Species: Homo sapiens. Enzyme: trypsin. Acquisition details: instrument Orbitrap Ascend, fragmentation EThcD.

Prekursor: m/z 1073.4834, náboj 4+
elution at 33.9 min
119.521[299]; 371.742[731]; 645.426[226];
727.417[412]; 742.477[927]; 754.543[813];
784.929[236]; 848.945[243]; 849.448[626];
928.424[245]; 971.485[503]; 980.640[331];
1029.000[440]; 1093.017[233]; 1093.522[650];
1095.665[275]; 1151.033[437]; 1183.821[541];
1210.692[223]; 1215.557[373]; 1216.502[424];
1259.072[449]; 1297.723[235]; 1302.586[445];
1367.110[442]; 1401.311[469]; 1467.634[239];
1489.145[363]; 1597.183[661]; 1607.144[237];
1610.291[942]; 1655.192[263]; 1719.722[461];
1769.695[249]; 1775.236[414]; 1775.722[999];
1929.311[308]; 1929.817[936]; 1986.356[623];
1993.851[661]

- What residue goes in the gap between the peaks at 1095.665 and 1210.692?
  They sit 115.027 apart, and that matches aspartate (D) (residue mass 115.027).

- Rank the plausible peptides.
  #1 (+304.21)-K(+304.21)EPDDSRDEDEDEDESSEEDSEDEEPPPK(+304.21): 0.99

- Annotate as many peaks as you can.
  y4++: 371.742
y3+: 645.426
c7++: 727.417
y4+: 742.477
c1+: 754.543
c8++: 784.929
c9++: 849.448
c11++: 971.485
c3+: 980.640
c12++: 1029.000
c13++: 1093.522
c4+: 1095.665
c14++: 1151.033
b25+++: 1183.821
c5+: 1210.692
c15++: 1215.557
c16++: 1259.072
c6+: 1297.723
c17++: 1302.586
c18++: 1367.110
c20++: 1489.145
c22++: 1597.183
y25++: 1607.144
z28++: 1769.695
b25++: 1775.236
c28++: 1929.311
c28++ isotope: 1929.817

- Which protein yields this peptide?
  Heterochromatin protein 1-binding protein 3 (HP1BP3, Q5SSJ5), residues 426 to 454.

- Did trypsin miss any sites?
  Cleavage was missed after K1 and R7, for a total of 2.

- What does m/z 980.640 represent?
  The ion c3+ accounts for m/z 980.640: the first 3 residues (KEP), charge 1+.

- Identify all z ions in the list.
  z28.